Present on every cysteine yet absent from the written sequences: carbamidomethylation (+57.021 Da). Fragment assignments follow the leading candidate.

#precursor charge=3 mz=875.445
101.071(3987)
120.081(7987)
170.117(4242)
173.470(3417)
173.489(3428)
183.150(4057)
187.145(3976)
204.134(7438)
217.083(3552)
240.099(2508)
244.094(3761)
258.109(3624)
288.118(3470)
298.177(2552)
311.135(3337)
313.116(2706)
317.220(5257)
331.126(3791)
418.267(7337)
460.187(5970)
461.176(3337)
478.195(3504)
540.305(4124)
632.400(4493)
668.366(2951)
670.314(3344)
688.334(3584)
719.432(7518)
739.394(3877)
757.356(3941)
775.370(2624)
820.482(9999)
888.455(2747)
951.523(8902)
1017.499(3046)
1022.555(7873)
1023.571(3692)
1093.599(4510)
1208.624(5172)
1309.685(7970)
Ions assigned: y2 +GK 204.13, y3 +L 317.22, y4 +T 418.27, y5 +K(hib) 632.40, y6 +S 719.43, y7 +T 820.48, y8 +M 951.52, y9 +A 1022.56, y10 +A 1093.60, y11 +D 1208.62, y12 +T 1309.69, b2 +QD 244.09, b3 +S 331.13, b4 +F 478.20, b6 +PI 688.33, b7 +S 775.37, b8 +L 888.46, b9 +E 1017.50, b3-H2O 313.12, b4-H2O 460.19, b7-H2O 757.36, a1 101.07, internal TD 217.08, internal EQ-H2O 240.10, internal EQ 258.11, internal TDA 288.12, internal PIS 298.18, internal PISLE 540.31, internal PISLEQ 668.37, immonium F 120.08
Best candidate: QDSFPISLEQAVTDAAMTSK(hib)TLGK
Match confidence: 90%
Molecular formula: C113H186N28O41S; Calculated mass: 2623.3051 Da; Bonds covered: 18 of 23; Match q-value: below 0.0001; From protein: Microtubule-associated protein 2 (Map2, P20357); Taxon: Mus musculus; Observed mass: 2623.313 Da

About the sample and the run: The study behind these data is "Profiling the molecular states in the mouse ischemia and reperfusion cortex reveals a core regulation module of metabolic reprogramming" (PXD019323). Source organism: Mus musculus. Digested with trypsin. For these measurements the instrument was Q Exactive Plus and fragmentation was done by HCD.